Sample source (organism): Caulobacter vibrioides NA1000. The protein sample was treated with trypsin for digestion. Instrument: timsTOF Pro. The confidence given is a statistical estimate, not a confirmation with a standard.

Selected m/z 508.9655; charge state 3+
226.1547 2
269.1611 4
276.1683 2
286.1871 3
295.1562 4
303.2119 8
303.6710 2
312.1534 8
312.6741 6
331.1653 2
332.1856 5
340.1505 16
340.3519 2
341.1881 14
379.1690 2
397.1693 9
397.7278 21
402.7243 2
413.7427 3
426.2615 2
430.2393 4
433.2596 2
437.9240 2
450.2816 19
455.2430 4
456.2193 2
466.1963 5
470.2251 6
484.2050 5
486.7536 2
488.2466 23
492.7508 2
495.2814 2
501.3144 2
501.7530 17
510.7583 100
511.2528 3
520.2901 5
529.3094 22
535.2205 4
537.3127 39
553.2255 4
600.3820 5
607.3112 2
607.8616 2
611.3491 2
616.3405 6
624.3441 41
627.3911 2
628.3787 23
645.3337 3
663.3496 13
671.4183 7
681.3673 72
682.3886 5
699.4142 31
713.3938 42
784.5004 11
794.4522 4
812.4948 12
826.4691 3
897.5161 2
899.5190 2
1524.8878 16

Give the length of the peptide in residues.
Residue count: 14.

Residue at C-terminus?
Arginine, i.e. R.

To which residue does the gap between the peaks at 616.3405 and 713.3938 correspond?
The distance between the peaks is 97.0533, which fits the residue mass of proline (P), 97.0528.

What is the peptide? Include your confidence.
  RATTVVALPKPTDR: confident, 99%

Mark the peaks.
y6: 713.3938
b7: 699.4142
y4: 488.2466
b6: 628.3787
b5: 529.3094
precursor: 1524.8878
b8: 812.4948
a8: 784.5004
a7: 671.4183
y5: 616.3405
b7-NH3: 682.3886
a6: 600.3820
b4: 430.2393
y7²⁺: 413.7427
b6-NH3: 611.3491
y8: 897.5161
a5: 501.3144

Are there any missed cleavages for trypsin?
1 found, after R1.

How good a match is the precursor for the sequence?
From the calculated m/z, 508.9667, an error of -2.4 ppm follows.